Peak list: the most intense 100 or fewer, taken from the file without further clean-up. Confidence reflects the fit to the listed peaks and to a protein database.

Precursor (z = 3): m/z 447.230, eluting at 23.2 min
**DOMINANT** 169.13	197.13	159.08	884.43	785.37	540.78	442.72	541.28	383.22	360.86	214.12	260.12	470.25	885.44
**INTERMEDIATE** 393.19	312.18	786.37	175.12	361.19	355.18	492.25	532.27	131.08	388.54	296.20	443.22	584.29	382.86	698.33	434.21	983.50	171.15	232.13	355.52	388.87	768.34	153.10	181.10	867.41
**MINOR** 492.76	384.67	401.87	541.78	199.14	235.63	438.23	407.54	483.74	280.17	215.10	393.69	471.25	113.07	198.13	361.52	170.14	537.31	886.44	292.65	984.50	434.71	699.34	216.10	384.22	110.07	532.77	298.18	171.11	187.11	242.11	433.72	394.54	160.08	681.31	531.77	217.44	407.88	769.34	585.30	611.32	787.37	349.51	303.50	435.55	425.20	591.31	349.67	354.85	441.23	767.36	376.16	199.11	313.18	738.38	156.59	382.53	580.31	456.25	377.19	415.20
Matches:
- TGTPVVSNNSAHR, almost certain
Modified residues: none; Chemical formula: C54H90N20O20; Monoisotopic mass: 1338.6640 Da; Explained intensity: 87%; Cleavages seen: 11 of 12; Protein: Aspartate-semialdehyde dehydrogenase (DFP98_1311, A0A3D9ICY8); Position in protein: 92-104; Order taken from the database: T1-G2
Interpreted peaks:
169.13 internal PV-CO
197.13 internal PV
159.08 b2
884.43 y8
785.37 y7
540.78 y10++
442.72 y8++
541.28 y10++ isotope
383.22 y3
360.86 y10+++
260.12 b3
470.25 y4
885.44 y8 isotope
393.19 y7++
312.18 y2
786.37 y7 isotope
175.12 y1
361.19 y10+++ isotope
492.25 y9++
532.27 y10-NH3++
131.08 a2
296.20 internal PVV
443.22 y8++ isotope
584.29 y5
698.33 y6
434.21 y8-NH3++
983.50 y9
171.15 internal VV-CO
232.13 a3
768.34 y7-NH3
181.10 internal TP-H2O
867.41 y8-NH3
492.76 y9++ isotope
384.67 y7-NH3++
541.78 y10++ 2nd isotope
199.14 internal VV
235.63 y4++
438.23 b5-H2O
483.74 y9-NH3++
280.17 internal TPV-H2O
393.69 y7++ isotope
471.25 y4 isotope
198.13 internal PV isotope
361.52 y10+++ 2nd isotope
170.14 internal PV-CO isotope
537.31 b6-H2O
886.44 y8 2nd isotope
292.65 y5++
984.50 y9 isotope
434.71 y8-NH3++ isotope
699.34 y6 isotope
384.22 y3 isotope
110.07 H immonium
532.77 y10-NH3++ isotope
298.18 internal TPV
171.11 internal TP-CO
187.11 internal VS
242.11 b3-H2O
433.72 y8-H2O++
394.54 y11+++
160.08 b2 isotope
681.31 y6-NH3
531.77 y10-H2O++
769.34 y7-NH3 isotope
585.30 y5 isotope
611.32 internal PVVSNN
787.37 y7 2nd isotope
591.31 y11++
349.67 y6++
441.23 p-H2O+++
767.36 y7-H2O
199.11 internal TP
313.18 y2 isotope
738.38 b8-H2O
156.59 y2++
456.25 b5
415.20 internal VSNN

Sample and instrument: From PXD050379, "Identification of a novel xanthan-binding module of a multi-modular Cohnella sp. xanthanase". Species: Cohnella sp. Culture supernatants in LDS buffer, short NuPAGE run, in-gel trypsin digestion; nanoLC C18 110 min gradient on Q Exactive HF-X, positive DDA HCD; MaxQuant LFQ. Recorded for this sample: strain: 56 VKM B-36720; genome: JAZDQE000000000; material: culture supernatant (secretome); extract: in-gel tryptic digest. Digest: trypsin. Fragmentation by HCD.